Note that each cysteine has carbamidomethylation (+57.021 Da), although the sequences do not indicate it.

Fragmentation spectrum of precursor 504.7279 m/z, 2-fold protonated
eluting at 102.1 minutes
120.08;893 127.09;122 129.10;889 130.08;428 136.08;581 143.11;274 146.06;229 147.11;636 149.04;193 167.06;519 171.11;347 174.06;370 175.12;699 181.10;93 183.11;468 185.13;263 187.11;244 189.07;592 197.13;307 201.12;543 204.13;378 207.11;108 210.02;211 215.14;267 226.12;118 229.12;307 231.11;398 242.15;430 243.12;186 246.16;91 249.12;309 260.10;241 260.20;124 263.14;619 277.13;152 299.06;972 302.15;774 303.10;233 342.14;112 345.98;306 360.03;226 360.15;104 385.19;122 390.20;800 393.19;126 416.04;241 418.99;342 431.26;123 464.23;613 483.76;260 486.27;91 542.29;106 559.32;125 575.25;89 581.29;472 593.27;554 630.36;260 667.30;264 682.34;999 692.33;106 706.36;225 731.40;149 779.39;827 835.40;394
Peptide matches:
- (ac)-MELEAMSR 99%
Mods: acetylation on the N-terminus | Chemical formula: C40H69N11O15S2 | Matched intensity: 16% | Cleavages seen: 6 of 7 | Protein: Dolichyl-diphosphooligosaccharide--protein glycosyltransferase subunit TMEM258 (TMEM258, P61165) | Location: 1-8 | Precursor neutral mass: 1007.441 Da | Residues the ladder does not order: M6-S7
Fragment matches: 146.06 is a1; 174.06 is b1; 175.12 is y1; 303.10 is b2; 393.19 is y3; 464.23 is y4; 575.25 is y5-H2O; 593.27 is y5; 706.36 is y6; 835.40 is y7

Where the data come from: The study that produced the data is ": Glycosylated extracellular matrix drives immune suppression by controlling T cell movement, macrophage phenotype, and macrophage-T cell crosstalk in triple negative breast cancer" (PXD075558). Sample species: Homo sapiens. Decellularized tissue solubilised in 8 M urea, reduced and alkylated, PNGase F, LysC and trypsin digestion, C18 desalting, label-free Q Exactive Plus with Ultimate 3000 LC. Proteolysis was carried out with trypsin.